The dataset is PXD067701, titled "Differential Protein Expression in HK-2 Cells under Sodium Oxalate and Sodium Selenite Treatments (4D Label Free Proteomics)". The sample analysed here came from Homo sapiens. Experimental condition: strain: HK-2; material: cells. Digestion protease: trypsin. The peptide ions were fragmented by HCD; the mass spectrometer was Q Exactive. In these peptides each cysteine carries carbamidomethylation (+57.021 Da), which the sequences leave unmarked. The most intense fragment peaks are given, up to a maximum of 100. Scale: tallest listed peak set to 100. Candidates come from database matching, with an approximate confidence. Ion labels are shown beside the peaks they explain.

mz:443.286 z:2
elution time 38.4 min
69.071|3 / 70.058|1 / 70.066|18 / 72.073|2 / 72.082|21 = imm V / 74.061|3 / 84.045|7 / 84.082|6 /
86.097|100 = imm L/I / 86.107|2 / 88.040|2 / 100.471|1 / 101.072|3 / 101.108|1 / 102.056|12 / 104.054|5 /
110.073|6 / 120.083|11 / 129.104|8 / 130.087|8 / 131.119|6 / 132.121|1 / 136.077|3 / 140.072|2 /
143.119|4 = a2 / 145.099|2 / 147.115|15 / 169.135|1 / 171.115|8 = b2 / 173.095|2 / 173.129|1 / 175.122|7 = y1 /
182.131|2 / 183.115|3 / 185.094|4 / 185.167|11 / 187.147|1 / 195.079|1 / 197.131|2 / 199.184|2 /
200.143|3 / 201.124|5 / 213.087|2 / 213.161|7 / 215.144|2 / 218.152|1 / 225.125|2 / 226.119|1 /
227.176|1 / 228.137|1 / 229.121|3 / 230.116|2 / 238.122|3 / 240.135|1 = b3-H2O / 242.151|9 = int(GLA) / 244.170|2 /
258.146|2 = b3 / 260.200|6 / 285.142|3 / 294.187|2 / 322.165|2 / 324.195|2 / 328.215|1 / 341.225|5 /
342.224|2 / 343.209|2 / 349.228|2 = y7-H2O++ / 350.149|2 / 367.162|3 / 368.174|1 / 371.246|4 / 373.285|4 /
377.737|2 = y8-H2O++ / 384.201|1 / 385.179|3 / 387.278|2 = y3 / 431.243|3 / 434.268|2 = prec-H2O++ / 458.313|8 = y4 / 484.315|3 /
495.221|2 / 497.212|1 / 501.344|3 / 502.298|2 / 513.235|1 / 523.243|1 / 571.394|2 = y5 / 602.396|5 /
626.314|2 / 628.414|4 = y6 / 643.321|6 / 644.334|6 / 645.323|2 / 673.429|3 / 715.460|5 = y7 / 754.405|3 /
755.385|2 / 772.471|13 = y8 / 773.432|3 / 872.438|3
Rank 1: LGSGLAVLR (confidence 90%)
Modified residues: none
Share of listed intensity explained: 40%
Backbone bonds with an ion: 7 of 8
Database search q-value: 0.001
Source protein: Basement membrane-specific heparan sulfate proteoglycan core protein (HSPG2, P98160)
Protein positions: 3995-4003
Neutral mass: 884.557 Da
Cleavage: one end was not made by the enzyme